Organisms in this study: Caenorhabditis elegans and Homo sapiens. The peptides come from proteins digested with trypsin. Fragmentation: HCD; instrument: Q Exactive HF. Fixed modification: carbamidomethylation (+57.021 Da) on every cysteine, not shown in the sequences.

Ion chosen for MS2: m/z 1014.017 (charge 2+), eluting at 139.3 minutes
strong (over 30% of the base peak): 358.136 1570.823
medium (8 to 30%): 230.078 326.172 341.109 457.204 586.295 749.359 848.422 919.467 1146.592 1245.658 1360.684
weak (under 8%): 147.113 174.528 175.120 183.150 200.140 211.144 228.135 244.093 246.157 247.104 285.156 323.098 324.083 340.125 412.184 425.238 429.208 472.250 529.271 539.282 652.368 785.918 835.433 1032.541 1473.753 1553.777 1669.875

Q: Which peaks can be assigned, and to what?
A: 175.12 y1, 183.15 internal-PL-CO, 200.14 internal-QV-CO, 211.14 internal-PL, 228.14 internal-QV, 230.08 b2, 244.09 internal-DQ, 246.16 y2, 326.17 internal-PLD, 340.13 b3-H2O, 341.11 b3-NH3, 358.14 b3, 425.24 internal-VPLD, 429.21 a4, 457.20 b4, 472.25 y4, 529.27 y5, 539.28 internal-PLDVN, 586.30 y6, 652.37 internal-PLDVNL, 749.36 y7, 785.92 y15 2+, 835.43 y16 2+, 848.42 y8, 919.47 y9, 1032.54 y10, 1146.59 y11, 1245.66 y12, 1360.68 y13, 1473.75 y14, 1553.78 y15-NH3, 1570.82 y15, 1669.88 y16

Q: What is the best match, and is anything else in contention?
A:
  NDQVPLDVNLAVYGGPEAR [secure]

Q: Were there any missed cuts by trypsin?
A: The peptide contains none.

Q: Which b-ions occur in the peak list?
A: b2, b3 and b4.

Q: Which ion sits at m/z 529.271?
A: Peak at m/z 529.271, assigned y5: the last 5 residues (GPEAR), charge 1+.

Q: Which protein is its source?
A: Electron transfer flavoprotein-ubiquinone oxidoreductase, mitochondrial (let-721, Q11190, Caenorhabditis elegans), residues 520 to 538.